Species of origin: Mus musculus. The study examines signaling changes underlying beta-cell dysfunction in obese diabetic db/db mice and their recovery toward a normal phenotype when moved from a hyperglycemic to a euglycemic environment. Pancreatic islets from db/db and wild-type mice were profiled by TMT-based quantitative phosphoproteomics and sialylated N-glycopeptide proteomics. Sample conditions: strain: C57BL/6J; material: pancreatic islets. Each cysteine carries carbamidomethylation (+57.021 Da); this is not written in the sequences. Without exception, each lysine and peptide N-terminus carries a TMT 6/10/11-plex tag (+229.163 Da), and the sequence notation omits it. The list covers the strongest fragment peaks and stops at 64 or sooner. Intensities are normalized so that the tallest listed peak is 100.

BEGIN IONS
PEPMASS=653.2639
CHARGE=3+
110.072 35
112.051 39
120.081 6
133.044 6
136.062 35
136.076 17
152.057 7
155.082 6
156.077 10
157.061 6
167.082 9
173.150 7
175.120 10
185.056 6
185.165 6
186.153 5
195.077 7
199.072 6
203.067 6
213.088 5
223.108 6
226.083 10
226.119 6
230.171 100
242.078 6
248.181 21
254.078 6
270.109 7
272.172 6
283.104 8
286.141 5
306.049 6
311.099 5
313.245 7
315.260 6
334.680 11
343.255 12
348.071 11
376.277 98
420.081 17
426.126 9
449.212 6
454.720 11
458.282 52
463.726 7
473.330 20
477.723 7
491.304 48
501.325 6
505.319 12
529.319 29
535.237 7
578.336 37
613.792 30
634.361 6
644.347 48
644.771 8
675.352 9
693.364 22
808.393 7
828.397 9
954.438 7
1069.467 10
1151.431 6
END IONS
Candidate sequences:
1. LDADS[Phospho]DS[Phospho]GDDSDK [99%]
Molecular formula: C66[13C]8H120N16[15N]2O39P2
Monoisotopic mass: 1956.7644 Da
Matched intensity: 48%
Bond coverage: 9 of 12
Interpreted peaks: 376.277 = y1; 491.304 = y2; 578.336 = y3; 693.364 = y4; 808.393 = y5; 343.255 = b1; 458.282 = b2; 529.319 = b3; 644.347 = b4; 675.352 = y4-H2O; 828.397 = b6-H3PO4; 315.260 = a1; 501.325 = a3; 230.171 = whole tag